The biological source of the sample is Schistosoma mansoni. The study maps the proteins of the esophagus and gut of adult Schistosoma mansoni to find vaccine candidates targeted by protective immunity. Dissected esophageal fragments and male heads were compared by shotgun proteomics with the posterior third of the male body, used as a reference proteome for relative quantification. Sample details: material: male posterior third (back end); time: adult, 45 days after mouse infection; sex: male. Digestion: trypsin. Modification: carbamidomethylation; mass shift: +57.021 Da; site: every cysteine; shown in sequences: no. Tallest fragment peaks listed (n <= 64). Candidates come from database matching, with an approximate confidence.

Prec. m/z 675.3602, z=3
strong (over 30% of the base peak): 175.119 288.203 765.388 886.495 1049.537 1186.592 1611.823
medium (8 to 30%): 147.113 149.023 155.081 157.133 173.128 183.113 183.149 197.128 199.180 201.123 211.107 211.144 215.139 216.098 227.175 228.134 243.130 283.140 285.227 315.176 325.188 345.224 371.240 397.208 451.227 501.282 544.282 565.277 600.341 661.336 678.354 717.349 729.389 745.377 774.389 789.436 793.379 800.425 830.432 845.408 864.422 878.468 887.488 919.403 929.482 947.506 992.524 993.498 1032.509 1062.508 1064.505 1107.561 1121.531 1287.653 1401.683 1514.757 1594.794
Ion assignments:
mz,ion
175.119,y1
288.203,y2
345.224,y3
678.354,y6
765.388,y7
878.468,y8
992.524,y9
1049.537,y10
1186.592,y11
1287.653,y12
1401.683,y13
1514.757,y14
1611.823,y15
228.134,b2
661.336,y6-NH3
1032.509,y10-NH3
1594.794,y15-NH3
211.107,b2-NH3
173.128,internal LS-CO
183.113,internal LS-H2O
183.149,internal PL-CO
201.123,internal LS
211.144,internal PL
216.098,internal NT
325.188,internal PLN
Peptide call: LNGKPLNTHGNLSGFEGLR, probability 99%
Modifications: none
Elemental formula: C88H142N28O27
Share of listed intensity explained: 52%
Bond coverage: 14 of 18
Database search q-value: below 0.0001
Source protein: Erythrocyte membrane protein, putative (A0A5K4F7L8)
Protein's organism: Schistosoma mansoni
Precursor neutral mass: 2023.059 Da
Order not shown by the fragments: L1-N2, G3-K4, G14-E16